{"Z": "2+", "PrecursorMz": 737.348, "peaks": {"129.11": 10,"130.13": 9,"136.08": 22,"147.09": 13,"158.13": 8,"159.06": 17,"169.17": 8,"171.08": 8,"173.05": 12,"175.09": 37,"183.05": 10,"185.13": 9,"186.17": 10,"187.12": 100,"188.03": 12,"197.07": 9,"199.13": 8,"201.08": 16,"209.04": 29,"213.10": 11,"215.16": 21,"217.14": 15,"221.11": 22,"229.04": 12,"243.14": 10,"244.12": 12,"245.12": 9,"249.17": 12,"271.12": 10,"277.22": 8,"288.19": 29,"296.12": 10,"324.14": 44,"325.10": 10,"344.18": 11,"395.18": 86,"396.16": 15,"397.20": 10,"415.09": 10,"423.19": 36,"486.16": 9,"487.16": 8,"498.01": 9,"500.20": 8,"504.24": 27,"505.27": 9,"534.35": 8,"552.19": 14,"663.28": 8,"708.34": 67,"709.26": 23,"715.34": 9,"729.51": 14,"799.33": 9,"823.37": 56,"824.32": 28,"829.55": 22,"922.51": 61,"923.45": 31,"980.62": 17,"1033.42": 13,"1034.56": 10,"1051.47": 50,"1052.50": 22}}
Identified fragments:
175.09 y1 +R
288.19 y2 +L
504.24 y4 +SE
708.34 y6 +GF
823.37 y7 +D
922.51 y8 +V
1051.47 y9 +E
209.04 b2 +(-17.03)-QP
324.14 b3 +D
423.19 b4 +V
552.19 b5 +E
271.12 y2-17
1033.42 y9-18
296.12 a3
395.18 a4
505.27 y4 M+1
709.26 y6 M+1
824.32 y7 M+1
923.45 y8 M+1
1034.56 y9-18 M+1
1052.50 y9 M+1
Call: (-17.03)-QPDVEVDGFSELR (0.99)
Calculated monoisotopic mass: 1472.6783 Da | Matched intensity: 54% | Measured neutral mass: 1472.681 Da | Order taken from the database: Q1-P2, G8-F9, S10-E11

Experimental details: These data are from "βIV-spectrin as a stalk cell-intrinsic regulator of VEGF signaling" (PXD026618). Source species: Mus musculus. The peptides were measured on Orbitrap Fusion Lumos. Fragments were measured at unit resolution, so match them within 0.5 m/z.